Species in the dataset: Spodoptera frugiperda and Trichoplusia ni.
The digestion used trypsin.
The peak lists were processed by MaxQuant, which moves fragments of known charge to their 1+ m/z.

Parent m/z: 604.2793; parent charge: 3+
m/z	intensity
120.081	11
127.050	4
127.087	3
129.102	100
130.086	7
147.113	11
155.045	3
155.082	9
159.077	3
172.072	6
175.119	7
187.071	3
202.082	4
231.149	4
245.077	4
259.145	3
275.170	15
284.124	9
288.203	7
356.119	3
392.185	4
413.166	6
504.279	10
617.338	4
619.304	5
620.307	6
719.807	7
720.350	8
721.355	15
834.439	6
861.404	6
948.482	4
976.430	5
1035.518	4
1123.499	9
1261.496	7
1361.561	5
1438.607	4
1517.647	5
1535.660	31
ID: FKPGEEFDEDRADGAK (prob. 0.99)
Modifications: none
Theoretical neutral mass: 1809.8170 Da
Precursor error: -0.5 ppm
Cleavages seen: 8 of 15
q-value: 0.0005
Observed mass: 1809.816 Da
Assignments:
120.081	11	imm(F)
127.050	4	?
127.087	3	?
129.102	100	y1-H2O
130.086	7	y1-NH3
147.113	11	y1
155.045	3	?
155.082	9	?
159.077	3	?
172.072	6	?
175.119	7	?
187.071	3	?
202.082	4	?
231.149	4	?
245.077	4	?
259.145	3	b2-NH3
275.170	15	y3
284.124	9	internal PGE
288.203	7	?
356.119	3	?
392.185	4	?
413.166	6	internal PGEE
504.279	10	?
617.338	4	y6
619.304	5	?
620.307	6	?
719.807	7	y13 2+
720.350	8	?
721.355	15	?
834.439	6	?
861.404	6	y8
948.482	4	?
976.430	5	y9
1035.518	4	?
1123.499	9	y10
1261.496	7	?
1361.561	5	?
1438.607	4	y13
1517.647	5	y14-H2O
1535.660	31	y14